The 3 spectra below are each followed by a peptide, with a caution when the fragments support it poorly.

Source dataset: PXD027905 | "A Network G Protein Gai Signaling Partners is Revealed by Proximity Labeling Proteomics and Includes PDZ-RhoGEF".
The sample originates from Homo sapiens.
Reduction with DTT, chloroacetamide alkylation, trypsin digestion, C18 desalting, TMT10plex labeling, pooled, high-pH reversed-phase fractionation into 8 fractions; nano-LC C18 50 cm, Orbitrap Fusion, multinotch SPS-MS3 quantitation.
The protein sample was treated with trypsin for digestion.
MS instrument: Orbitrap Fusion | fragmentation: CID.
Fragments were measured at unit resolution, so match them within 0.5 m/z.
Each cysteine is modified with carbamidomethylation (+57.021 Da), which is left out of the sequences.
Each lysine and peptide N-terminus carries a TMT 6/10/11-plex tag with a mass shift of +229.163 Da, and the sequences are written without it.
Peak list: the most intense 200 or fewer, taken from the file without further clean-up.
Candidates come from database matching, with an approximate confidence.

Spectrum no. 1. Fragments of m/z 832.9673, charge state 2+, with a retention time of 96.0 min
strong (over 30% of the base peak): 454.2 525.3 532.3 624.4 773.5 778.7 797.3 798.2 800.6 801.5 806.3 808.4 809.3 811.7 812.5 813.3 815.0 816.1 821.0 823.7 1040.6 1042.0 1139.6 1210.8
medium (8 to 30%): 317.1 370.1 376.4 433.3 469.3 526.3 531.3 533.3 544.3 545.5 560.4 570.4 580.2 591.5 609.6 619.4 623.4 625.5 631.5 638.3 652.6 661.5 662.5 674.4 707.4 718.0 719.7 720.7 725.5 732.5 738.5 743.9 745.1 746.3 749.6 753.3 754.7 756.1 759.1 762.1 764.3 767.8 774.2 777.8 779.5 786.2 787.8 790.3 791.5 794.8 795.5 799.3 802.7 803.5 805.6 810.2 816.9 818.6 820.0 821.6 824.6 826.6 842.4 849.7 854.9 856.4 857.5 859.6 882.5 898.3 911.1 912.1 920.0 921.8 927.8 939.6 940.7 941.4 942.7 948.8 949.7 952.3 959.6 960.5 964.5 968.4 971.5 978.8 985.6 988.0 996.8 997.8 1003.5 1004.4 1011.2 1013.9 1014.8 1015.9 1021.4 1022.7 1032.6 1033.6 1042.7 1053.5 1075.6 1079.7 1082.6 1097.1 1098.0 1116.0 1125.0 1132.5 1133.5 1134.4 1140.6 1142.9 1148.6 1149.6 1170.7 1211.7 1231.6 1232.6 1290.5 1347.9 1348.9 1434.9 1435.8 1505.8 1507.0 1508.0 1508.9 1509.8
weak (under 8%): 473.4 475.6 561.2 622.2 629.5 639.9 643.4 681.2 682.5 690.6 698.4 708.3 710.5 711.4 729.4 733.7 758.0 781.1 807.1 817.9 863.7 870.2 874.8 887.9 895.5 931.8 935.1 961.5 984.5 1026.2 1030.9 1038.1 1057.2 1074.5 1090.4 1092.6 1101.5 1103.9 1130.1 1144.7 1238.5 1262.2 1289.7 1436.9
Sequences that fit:
  SHAVTMFEVGK as its M+1 isotope, 99%
Monoisotopic mass: 1662.9169 Da
Annotated peaks: 433.3: y2; 532.3: y3; 661.5: y4; 808.4: y5; 1040.6: y7; 1139.6: y8; 1210.8: y9; 317.1: b1; 454.2: b2; 525.3: b3; 624.4: b4; 725.5: b5; 856.4: b6; 1003.5: b7; 1132.5: b8; 1231.6: b9; 643.4: y4-H2O; 707.4: b5-H2O; 823.7: prec-H2O(2+); 526.3: b3+i; 533.3: y3+i; 625.5: b4+i; 708.3: b5-H2O+i; 809.3: y5+i; 857.5: b6+i; 1004.4: b7+i; 1133.5: b8+i; 1140.6: y8+i; 1211.7: y9+i; 1232.6: b9+i

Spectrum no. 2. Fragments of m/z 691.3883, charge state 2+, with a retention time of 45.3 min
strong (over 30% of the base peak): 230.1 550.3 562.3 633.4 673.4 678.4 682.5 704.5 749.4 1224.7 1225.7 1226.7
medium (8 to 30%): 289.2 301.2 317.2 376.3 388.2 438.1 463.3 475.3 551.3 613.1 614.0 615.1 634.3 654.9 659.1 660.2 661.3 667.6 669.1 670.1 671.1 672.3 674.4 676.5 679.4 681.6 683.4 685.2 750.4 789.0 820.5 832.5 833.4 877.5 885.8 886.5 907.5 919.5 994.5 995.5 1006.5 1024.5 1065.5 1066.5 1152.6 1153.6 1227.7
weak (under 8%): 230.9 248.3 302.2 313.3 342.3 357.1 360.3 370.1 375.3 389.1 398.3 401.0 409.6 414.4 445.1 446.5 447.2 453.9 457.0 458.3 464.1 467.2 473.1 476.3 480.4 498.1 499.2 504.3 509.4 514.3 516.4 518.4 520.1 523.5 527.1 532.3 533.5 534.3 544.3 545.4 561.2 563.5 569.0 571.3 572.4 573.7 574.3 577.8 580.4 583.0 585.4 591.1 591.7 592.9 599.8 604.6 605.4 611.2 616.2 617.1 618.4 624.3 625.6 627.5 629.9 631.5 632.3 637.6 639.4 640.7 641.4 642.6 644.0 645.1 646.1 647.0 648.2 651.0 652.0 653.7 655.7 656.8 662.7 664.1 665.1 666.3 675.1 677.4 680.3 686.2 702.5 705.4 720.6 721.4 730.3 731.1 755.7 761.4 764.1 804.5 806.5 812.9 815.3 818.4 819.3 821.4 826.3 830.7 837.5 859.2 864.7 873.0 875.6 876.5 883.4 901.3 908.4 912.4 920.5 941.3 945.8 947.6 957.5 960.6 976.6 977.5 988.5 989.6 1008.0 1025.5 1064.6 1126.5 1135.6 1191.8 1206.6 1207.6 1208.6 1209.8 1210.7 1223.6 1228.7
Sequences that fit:
  SASSAAQSSK, 99%
Monoisotopic mass: 1380.7615 Da | Termini: one end was not made by the enzyme
Annotated peaks: 376.3: y1; 463.3: y2; 550.3: y3; 678.4: y4; 749.4: y5; 820.5: y6; 907.5: y7; 994.5: y8; 1065.5: y9; 317.2: b1; 388.2: b2; 475.3: b3; 562.3: b4; 633.4: b5; 704.5: b6; 832.5: b7; 919.5: b8; 1006.5: b9; 544.3: b4-H2O; 988.5: b9-H2O; 289.2: a1; 360.3: a2; 447.2: a3; 534.3: a4; 682.5: prec-H2O(2+); 389.1: b2+i; 464.1: y2+i; 476.3: b3+i; 551.3: y3+i; 634.3: b5+i; 679.4: y4+i; 705.4: b6+i; 750.4: y5+i; 821.4: y6+i; 833.4: b7+i; 908.4: y7+i; 920.5: b8+i; 995.5: y8+i; 1066.5: y9+i

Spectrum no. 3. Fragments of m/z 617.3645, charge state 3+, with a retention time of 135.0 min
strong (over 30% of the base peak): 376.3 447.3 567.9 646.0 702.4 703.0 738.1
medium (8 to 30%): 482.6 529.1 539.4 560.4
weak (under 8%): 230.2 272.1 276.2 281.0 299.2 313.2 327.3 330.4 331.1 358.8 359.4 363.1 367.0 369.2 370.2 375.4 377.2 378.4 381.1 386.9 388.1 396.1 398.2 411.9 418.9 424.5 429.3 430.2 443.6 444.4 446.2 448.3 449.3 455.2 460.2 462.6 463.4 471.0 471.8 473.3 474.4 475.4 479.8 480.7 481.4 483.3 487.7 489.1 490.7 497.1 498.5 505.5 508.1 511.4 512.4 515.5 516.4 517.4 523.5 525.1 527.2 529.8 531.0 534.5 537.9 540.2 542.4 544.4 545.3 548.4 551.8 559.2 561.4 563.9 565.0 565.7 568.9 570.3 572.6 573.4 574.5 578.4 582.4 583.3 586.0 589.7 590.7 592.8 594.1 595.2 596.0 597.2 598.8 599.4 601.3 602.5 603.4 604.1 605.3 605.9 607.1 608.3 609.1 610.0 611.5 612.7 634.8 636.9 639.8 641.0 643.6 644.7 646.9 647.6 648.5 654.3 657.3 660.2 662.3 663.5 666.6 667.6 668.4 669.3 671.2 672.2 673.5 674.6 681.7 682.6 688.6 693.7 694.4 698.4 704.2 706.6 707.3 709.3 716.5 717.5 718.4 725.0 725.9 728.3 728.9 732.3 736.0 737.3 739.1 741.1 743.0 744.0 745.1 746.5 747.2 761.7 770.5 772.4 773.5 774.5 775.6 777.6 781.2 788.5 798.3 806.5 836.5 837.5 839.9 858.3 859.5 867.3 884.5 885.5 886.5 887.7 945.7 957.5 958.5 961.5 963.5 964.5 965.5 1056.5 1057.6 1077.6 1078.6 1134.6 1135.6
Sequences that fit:
  FAGRNFRN[Deamidated]PLAK, 75%
  FAGRN[Deamidated]FRNPLAK, 15%
Localization is not certain.
Annotated peaks for the leading candidate: 376.3: y1; 447.3: y2; 560.4: y3; 448.3: b2; 646.0: b9(2+); 738.1: b11(2+); 429.3: y2-H2O; 702.4: b10(2+) or y10(2+); 430.2: y2-H2O+i; 449.3: b2+i; 561.4: y3+i